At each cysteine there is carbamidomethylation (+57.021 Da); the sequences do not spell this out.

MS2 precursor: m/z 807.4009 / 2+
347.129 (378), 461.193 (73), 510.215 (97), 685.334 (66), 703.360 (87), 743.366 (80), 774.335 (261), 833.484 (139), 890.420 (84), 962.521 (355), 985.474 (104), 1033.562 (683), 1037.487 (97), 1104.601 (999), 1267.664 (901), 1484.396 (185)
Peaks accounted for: y6 at 833.484, y7 +E at 962.521, y8 +A at 1033.562, y9 +A at 1104.601, y10 +Y at 1267.664
Likeliest peptide: M(+15.99)AQYAAELW(+31.99)ELLK, less likely, 35%
Observed mass: 1612.787 Da

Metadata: Sample origin: Arabidopsis thaliana. Sample conditions: strain: Col-0; time: 2.5 weeks growth; medium: soil, 16 hour photoperiod. Enzyme: trypsin. The peptides were measured on Q Exactive.